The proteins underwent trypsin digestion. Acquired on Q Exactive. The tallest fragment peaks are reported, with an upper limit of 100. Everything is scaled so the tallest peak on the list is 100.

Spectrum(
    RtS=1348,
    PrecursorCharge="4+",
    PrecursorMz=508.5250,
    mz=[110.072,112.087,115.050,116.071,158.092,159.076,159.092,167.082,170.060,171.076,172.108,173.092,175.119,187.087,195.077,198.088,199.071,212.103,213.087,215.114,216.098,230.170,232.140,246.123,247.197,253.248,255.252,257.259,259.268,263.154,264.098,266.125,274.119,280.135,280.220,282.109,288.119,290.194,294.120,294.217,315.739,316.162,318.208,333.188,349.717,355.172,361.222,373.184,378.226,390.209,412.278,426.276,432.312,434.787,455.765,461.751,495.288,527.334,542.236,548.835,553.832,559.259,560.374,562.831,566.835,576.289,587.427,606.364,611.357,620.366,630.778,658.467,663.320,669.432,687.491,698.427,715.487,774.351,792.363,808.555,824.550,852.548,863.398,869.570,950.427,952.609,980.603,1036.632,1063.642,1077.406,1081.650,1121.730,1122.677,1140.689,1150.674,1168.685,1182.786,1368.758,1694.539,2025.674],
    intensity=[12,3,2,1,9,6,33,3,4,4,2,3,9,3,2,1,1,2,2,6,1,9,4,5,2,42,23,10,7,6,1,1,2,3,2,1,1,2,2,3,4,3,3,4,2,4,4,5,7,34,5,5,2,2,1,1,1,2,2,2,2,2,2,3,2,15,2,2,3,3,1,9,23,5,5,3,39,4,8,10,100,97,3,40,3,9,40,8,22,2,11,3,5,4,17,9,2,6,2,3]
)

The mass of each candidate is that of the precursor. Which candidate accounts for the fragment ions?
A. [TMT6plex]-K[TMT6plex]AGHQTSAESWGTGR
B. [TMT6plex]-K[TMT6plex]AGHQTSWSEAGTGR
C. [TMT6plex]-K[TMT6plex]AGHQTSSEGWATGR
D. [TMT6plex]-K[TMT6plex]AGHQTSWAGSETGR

[TMT6plex]-K[TMT6plex]AGHQTSAESWGTGR (A). b and y ions matched in the spectrum: 20 for A, 15 for B, 14 for C and 14 for D.

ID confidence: 99%
Explained peaks:
110.072 → H immonium
112.087 → R-NH3 immonium
158.092 → y1-NH3+
159.076 → internal-SA
159.092 → W immonium
175.119 → y1+
198.088 → internal-GTG-H2O
215.114 → y2-NH3+
216.098 → internal-GTG
230.170 → intact tag
232.140 → y2+
246.123 → internal-SW-CO
266.125 → internal-HQ
274.119 → internal-SW
280.135 → y5-NH3++
288.119 → internal-SAE
294.217 → b1++
316.162 → y3-NH3+
333.188 → y3+
361.222 → b6+++
373.184 → y4-NH3+
390.209 → y4+
559.259 → y5-NH3+
576.289 → y5+
587.427 → b1+
611.357 → b8-H2O++
620.366 → b8++
658.467 → b2+
663.320 → y6+
687.491 → a3+
715.487 → b3+
774.351 → y7-H2O+
792.363 → y7+
824.550 → a4+
852.548 → b4+
863.398 → y8+
950.427 → y9+
952.609 → a5+
980.603 → b5+
1063.642 → b6-H2O+
1081.650 → b6+
1140.689 → a7+
1150.674 → b7-H2O+
1168.685 → b7+
1368.758 → b9+